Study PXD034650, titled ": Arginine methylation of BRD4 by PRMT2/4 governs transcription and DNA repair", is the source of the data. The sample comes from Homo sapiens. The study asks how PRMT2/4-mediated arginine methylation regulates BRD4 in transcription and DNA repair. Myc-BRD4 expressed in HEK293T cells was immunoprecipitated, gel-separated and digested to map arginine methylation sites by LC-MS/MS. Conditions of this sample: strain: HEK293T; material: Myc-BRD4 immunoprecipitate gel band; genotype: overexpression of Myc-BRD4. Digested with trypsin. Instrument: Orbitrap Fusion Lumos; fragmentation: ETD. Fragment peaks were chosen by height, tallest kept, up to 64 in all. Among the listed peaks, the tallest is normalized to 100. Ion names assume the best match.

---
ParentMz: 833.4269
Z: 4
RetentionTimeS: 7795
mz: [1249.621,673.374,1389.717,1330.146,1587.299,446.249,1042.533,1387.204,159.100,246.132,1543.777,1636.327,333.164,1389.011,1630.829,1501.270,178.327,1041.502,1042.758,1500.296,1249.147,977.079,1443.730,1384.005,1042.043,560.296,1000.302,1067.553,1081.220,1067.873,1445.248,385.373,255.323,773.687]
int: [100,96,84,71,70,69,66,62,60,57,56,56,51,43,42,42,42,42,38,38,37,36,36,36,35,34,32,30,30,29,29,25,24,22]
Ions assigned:
673.374	z6
1587.299	c28^2+
446.249	z4
159.100	z1
246.132	z2
1543.777	c27^2+
333.164	z3
1443.730	c25^2+
560.296	z5
Possible identities: {"DAASLESQLQDTQELLQEETRQKLNLSSR": 0.60}
Observed mass: 3329.678 Da